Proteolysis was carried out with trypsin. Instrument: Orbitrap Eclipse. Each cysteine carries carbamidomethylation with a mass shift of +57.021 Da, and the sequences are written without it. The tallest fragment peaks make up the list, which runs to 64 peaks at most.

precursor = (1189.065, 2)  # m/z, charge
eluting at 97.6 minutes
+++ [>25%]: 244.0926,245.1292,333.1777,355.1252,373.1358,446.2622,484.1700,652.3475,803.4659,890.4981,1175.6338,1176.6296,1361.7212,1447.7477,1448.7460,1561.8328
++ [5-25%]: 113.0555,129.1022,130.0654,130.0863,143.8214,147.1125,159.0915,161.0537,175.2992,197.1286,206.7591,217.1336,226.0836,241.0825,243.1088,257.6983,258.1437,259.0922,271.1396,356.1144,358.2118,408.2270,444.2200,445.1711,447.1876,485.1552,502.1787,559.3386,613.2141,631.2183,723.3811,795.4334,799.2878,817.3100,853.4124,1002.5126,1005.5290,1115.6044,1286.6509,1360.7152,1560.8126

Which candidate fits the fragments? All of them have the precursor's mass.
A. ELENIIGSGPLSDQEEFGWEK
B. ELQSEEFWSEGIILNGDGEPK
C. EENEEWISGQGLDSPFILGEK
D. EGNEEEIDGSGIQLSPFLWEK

Choice C (EENEEWISGQGLDSPFILGEK). In terms of matched b and y ions, the counts are 1 for A, 1 for B, 17 for C and 1 for D.

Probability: 0.99
Fragment assignments: 147.1125 y1 | 333.1777 y3 | 446.2622 y4 | 559.3386 y5 | 803.4659 y7 | 890.4981 y8 | 1005.5290 y9 | 1175.6338 y11 | 652.3475 y12^2 | 1360.7152 y13 | 1447.7477 y14 | 1560.8126 y15 | 259.0922 b2 | 373.1358 b3 | 502.1787 b4 | 631.2183 b5 | 817.3100 b6 | 129.1022 y1-H2O | 130.0863 y1-NH3 | 258.1437 y2-H2O | 1286.6509 y12-NH3 | 241.0825 b2-H2O | 355.1252 b3-H2O | 356.1144 b3-NH3 | 484.1700 b4-H2O | 485.1552 b4-NH3 | 613.2141 b5-H2O | 799.2878 b6-H2O | 217.1336 int. PF-CO | 226.0836 int. EN-H2O | 243.1088 int. GQG | 244.0926 int. EN | 245.1292 int. PF | 358.2118 int. PFI | 445.1711 int. EEW | 447.1876 int. DSPF | 159.0915 imm W | 1176.6296 y11 M+1 | 1361.7212 y13 M+1